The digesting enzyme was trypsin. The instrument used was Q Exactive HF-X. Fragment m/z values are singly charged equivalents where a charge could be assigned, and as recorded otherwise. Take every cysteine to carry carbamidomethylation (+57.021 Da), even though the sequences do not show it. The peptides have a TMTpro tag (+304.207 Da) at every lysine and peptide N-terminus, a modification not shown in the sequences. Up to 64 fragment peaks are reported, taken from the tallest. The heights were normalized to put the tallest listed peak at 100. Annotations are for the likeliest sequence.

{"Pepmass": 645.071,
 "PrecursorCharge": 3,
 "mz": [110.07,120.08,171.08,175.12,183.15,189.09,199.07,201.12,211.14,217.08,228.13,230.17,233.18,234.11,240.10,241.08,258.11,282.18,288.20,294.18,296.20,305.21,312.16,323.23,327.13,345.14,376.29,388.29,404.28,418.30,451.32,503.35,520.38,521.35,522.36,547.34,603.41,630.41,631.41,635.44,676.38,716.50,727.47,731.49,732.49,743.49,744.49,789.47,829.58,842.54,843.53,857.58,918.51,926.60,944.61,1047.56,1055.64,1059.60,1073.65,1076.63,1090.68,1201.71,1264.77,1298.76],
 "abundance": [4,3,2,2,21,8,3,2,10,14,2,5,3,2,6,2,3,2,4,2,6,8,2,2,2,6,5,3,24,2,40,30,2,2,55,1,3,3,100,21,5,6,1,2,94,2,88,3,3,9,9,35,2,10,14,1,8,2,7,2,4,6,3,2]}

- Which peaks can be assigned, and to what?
  631.41 b3+
732.49 y4+
744.49 b4+
522.36 y2+
451.32 y1+
857.58 b5+
503.35 b2+
404.28 b1+
183.15 internal PL-CO
635.44 y3+
944.61 b6+
217.08 internal SE
211.14 internal PL
926.60 b6-H2O+
843.53 y5-NH3+
305.21 tag ion
189.09 internal SE-CO
1055.64 b7-H2O+
1073.65 b7+
240.10 internal EQ-H2O
1201.71 b8+
345.14 internal SEQ
716.50 a4+
376.29 a1+
258.11 internal EQ
199.07 internal SE-H2O
829.58 a5+
603.41 a3+
1298.76 b9+
201.12 internal LS
282.18 internal PLA
228.13 internal VQ
1076.63 y7+
327.13 internal SEQ-H2O
1059.60 y7-NH3+
727.47 b4-NH3+

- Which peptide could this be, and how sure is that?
  VVQLLSEQPLAK (almost certain, 99%)

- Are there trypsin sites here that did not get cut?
  None.